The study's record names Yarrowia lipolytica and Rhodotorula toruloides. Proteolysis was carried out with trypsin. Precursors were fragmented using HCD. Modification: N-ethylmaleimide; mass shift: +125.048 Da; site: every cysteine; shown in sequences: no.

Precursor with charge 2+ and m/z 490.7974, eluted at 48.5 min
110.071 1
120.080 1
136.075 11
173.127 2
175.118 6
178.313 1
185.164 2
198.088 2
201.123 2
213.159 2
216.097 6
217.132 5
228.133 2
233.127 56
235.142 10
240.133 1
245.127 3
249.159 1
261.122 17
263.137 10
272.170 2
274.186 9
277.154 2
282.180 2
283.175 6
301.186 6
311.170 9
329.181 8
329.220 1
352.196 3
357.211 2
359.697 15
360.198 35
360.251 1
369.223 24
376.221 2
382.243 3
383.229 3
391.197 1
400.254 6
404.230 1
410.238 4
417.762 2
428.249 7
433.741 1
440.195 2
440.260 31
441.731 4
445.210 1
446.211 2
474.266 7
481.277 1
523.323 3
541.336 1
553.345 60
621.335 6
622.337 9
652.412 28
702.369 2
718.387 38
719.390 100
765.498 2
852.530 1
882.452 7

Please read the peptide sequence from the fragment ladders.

Precursor at m/z 490.7974 and 2+, hence neutral mass 979.580 Da.

y series, C-terminal residue first, counted from water plus a proton (19.018):
y1 175.118: +156.100 = R
y2 272.170: +97.052 = P
y3 369.223: +97.053 = P
y4 440.260: +71.037 = A
y5 553.345: +113.085 = L/I
y6 652.412: +99.067 = V
y7 765.498: +113.086 = L/I
y8 852.530: +87.032 = S
What remains between the final y ion and the whole peptide (MH+)? 128.06 = a gap (could be Q, or A + G, in either order)

For the b series, read from the N-terminus and start from a proton (1.007):
b? 216.097: +215.090 = a gap (could be N + T, or Q + S, in either order)
b? 329.181: +113.084 = L/I
b? 428.249: +99.068 = V
b? 541.336: +113.087 = L/I

What the steps support is [128.06]SLVLAPPR; they leave the rest open. Leu and Ile weigh the same, so both are written L.

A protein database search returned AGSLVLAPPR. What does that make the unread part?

AG accounts for the 128.06 gap (calc. 128.059).
The whole peptide comes to 979.581 Da, against 979.580 measured.

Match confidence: 99%
Annotation: 553.345 [y5]; 440.260 [y4]; 652.412 [y6]; 369.223 [y3]; 311.170 [b4-18]; 329.181 [b4]; 428.249 [b5]; 301.186 [a4]; 175.118 [y1]; 216.097 [b3]; 400.254 [a5]; 410.238 [b5-18]; 523.323 [b6-18]; 352.196 [y3-17]; 765.498 [y7]; 282.180 [LAP internal]; 198.088 [b3-18]; 417.762 [y8-18^2]; 357.211 [GSLV internal]; 272.170 [y2]; 852.530 [y8]; 541.336 [b6]